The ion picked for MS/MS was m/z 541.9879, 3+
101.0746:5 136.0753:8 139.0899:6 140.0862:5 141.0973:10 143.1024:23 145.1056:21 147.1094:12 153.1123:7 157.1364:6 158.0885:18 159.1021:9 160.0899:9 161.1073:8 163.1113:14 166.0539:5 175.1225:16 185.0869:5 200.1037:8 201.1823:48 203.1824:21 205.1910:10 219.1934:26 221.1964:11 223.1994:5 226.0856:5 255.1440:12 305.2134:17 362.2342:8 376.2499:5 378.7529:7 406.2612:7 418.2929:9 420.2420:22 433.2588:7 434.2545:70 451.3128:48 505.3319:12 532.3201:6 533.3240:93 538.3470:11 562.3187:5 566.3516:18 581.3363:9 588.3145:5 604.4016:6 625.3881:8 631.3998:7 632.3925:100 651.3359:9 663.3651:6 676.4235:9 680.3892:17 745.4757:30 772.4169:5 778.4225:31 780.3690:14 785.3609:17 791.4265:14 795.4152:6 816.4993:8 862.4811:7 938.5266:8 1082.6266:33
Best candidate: [+304.2054]-EVVIAQNDK[+304.2054]
Confidence: near certain, 99%
PTMs: an iTRAQ 8-plex tag on the N-terminus and an iTRAQ 8-plex tag on K9 | Chemical formula: C57[13C]14H122N18[15N]2O22 | Calculated mass: 1622.9453 Da | Explained intensity: 43% | Bond coverage: 7 of 8 | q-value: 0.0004 | From protein: Protein transport protein Sec31A (SEC31A, O94979) | Residues: 112-120 | Neutral mass: 1622.942 Da
Assigned peaks:
451.31,y1
566.35,y2
680.39,y3
434.25,b1
533.32,b2
632.39,b3
745.48,b4
663.37,y3-17
791.43,y4-17
406.26,a1
505.33,a2
604.40,a3
200.10,AQ internal
305.21,intact tag

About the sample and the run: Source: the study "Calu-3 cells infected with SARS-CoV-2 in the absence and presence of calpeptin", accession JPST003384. The sample was obtained from Homo sapiens. Enzyme: trypsin. The mass spectrometer was TripleTOF 5600.